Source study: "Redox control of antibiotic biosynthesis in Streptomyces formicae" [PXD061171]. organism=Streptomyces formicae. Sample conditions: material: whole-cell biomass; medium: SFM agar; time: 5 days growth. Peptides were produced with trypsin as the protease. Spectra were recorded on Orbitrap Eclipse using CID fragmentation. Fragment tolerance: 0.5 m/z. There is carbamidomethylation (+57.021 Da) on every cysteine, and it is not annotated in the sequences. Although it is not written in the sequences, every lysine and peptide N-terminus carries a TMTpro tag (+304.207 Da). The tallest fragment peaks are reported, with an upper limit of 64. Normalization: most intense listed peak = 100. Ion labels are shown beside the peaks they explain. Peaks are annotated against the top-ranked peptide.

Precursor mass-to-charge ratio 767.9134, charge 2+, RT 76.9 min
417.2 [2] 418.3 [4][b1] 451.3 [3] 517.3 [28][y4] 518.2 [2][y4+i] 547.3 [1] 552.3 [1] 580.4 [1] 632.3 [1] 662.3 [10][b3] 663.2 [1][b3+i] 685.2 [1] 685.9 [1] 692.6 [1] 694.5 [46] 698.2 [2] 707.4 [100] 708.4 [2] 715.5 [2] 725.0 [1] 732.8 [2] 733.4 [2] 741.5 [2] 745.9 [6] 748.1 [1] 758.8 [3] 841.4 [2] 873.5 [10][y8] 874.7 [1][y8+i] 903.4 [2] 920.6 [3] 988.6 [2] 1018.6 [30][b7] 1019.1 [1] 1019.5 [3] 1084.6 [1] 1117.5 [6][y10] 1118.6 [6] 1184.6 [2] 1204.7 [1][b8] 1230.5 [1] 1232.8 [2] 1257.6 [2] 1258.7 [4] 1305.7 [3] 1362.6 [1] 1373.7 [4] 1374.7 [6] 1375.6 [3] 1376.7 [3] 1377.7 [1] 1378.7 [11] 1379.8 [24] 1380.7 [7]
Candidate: IEDAAVDWGVR
Confidence: 99%
Other candidates: none in contention
Modified residues: only the fixed ones | Formula: C62[13C]7H108N16[15N]2O21 | Calculated mass: 1533.8112 Da | Precursor error: +0.7 ppm | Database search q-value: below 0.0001 | From protein: Htaa domain-containing protein (KY5_2269c, A0A291Q726) | Taxon: Streptomyces formicae | Order taken from the database: E2-D3, A4-D7, G9-R11